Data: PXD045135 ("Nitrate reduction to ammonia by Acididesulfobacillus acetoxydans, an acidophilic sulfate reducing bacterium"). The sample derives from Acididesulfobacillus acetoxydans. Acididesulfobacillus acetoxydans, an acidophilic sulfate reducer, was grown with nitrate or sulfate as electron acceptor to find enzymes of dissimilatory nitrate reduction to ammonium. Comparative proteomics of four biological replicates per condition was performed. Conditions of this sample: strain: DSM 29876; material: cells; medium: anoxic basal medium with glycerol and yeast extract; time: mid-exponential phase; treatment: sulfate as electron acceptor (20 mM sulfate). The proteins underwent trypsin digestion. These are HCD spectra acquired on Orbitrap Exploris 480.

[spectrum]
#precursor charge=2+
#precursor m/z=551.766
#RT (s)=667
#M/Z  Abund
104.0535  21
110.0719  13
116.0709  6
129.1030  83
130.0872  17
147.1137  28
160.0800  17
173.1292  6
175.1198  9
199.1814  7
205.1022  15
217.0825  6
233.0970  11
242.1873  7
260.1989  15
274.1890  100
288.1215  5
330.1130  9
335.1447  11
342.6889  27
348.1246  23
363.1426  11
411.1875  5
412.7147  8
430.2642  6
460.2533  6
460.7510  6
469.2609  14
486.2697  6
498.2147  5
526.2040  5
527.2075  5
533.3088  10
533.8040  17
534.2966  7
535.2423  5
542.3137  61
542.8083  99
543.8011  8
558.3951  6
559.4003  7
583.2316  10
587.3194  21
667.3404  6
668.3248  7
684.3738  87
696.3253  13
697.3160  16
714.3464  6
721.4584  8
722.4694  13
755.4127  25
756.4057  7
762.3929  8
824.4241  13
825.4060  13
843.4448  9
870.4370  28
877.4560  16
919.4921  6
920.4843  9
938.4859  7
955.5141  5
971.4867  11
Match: MTDAPPTDVR [0.99]
Mods: none
Theoretical neutral mass: 1101.5125 Da
Protein match: Cobalt-precorrin-5B C(1)-methyltransferase (cbiD, A0A8S0WZD1)
Ion assignments:
m/z 274.19: y2
m/z 684.37: y6
m/z 870.44: y8
m/z 342.69: y6^2+
m/z 755.41: y7
m/z 348.12: b3
m/z 104.05: immonium M
m/z 587.32: y5
m/z 205.10: a2
m/z 233.10: b2
m/z 971.49: y9
m/z 330.11: b3-18
m/z 175.12: y1
m/z 667.34: y6-17
m/z 411.19: int. PPTD
m/z 288.12: int. TDA